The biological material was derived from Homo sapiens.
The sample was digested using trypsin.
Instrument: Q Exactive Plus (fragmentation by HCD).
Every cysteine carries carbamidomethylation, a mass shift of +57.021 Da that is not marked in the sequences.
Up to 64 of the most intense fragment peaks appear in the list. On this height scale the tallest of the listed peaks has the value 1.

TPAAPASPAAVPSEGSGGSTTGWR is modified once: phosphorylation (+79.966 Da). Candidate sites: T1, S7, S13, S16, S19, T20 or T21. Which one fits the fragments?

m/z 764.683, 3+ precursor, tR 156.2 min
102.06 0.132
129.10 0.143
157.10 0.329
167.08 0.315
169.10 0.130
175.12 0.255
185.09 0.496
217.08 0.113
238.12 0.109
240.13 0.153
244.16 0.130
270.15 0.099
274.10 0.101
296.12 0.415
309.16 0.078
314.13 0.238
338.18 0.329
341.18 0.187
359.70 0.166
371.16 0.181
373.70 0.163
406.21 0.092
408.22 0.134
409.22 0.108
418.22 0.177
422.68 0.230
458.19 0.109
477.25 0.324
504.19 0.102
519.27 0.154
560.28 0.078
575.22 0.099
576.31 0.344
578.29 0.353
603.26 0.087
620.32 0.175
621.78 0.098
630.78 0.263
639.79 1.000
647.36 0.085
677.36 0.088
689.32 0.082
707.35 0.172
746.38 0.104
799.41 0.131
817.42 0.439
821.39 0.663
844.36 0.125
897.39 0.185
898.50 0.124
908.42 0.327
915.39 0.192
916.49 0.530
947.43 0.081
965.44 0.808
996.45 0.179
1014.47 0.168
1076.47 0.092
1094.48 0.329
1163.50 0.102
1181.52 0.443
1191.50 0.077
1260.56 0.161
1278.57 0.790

Site: S7. Peptide: TPAAPAS(+79.97)PAAVPSEGSGGSTTGWR. When tested against b3 at 270.15 and b4 at 341.18, the placement at S7 holds and the placement at T1 does not. The site that agrees with y13^2 at 639.79, y12 at 1181.52 and y13 at 1278.57 is S7 and not S13. Ion(s) y13^2 at 639.79, y10 at 965.44 and y13 at 1278.57: match for S7, no match for S16.

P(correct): 0.98
Interpreted peaks: 175.12 [y1], 418.22 [y3], 519.27 [y4], 620.32 [y5], 707.35 [y6], 821.39 [y8], 908.42 [y9], 965.44 [y10], 1094.48 [y11], 1181.52 [y12], 1278.57 [y13], 639.79 [y13^2], 689.32 [y14^2], 270.15 [b3], 341.18 [b4], 844.36 [b9], 915.39 [b10], 1014.47 [b11], 947.43 [y10-18], 1076.47 [y11-18], 1163.50 [y12-18], 1260.56 [y13-18], 630.78 [y13-18^2], 578.29 [b7-98], 746.38 [b9-98], 817.42 [b10-98], 897.39 [b10-18], 916.49 [b11-98], 996.45 [b11-18], 157.10 [internal-PS-28], 167.08 [internal-PS-18], 169.10 [internal-PA], 185.09 [internal-PS], 217.08 [internal-SE], 240.13 [internal-PAA], 274.10 [internal-SEG], 296.12 [internal-PSE-18], 314.13 [internal-PSE], 371.16 [internal-PSEG], 408.22 [internal-PAAPA], 458.19 [internal-PSEGS], 504.19 [internal-PAS(+79.97)PA], 575.22 [internal-PAAPAS(+79.97)], 102.06 [immonium E]